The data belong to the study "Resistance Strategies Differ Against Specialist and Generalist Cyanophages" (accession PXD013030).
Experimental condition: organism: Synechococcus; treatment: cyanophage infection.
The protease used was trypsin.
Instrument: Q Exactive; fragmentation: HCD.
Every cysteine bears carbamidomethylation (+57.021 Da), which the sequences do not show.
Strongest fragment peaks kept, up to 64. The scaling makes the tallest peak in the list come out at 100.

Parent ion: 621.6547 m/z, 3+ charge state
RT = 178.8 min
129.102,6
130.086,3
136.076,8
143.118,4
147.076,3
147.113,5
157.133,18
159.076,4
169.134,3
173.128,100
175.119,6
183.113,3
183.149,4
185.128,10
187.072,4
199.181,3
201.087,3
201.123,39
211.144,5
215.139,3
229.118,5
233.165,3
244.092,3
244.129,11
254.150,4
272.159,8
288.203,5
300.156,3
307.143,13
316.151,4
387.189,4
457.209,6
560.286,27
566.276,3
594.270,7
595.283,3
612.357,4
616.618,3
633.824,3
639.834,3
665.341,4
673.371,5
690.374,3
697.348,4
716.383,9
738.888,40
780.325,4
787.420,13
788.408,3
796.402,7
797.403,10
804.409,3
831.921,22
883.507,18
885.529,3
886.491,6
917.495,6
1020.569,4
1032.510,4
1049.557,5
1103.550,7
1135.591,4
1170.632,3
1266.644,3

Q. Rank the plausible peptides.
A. SLADPLMDHPLLPGVCK (confidence 0.99)

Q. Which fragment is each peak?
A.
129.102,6 y1-18
130.086,3 y1-17
136.076,8 unassigned
143.118,4 unassigned
147.076,3 unassigned
147.113,5 y1
157.133,18 int LA-28
159.076,4 int AD-28
169.134,3 unassigned
173.128,100 a2
175.119,6 unassigned
183.113,3 b2-18
183.149,4 int PL-28
185.128,10 int LA
187.072,4 int AD
199.181,3 unassigned
201.087,3 unassigned
201.123,39 b2
211.144,5 int PL
215.139,3 unassigned
229.118,5 unassigned
233.165,3 unassigned
244.092,3 unassigned
244.129,11 unassigned
254.150,4 b3-18
272.159,8 b3
288.203,5 unassigned
300.156,3 int LAD
307.143,13 y2
316.151,4 unassigned
387.189,4 b4
457.209,6 int DPLM
560.286,27 y5
566.276,3 unassigned
594.270,7 int PLMDH
595.283,3 unassigned
612.357,4 unassigned
616.618,3 unassigned
633.824,3 y11(2+)
639.834,3 unassigned
665.341,4 unassigned
673.371,5 y6
690.374,3 unassigned
697.348,4 unassigned
716.383,9 unassigned
738.888,40 y13(2+)
780.325,4 unassigned
787.420,13 unassigned
788.408,3 unassigned
796.402,7 y14(2+)
797.403,10 unassigned
804.409,3 unassigned
831.921,22 y15(2+)
883.507,18 y8
885.529,3 unassigned
886.491,6 unassigned
917.495,6 unassigned
1020.569,4 y9
1032.510,4 unassigned
1049.557,5 unassigned
1103.550,7 unassigned
1135.591,4 y10
1170.632,3 unassigned
1266.644,3 y11

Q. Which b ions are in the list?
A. b2, b3 and b4.

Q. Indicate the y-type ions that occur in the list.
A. y1, y2, y5, y6, y8, y9, y10, y11, y13, y14 and y15.

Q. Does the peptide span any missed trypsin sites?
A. The peptide contains none.

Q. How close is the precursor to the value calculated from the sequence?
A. The error is -0.4 ppm, given a calculated m/z of 621.6550.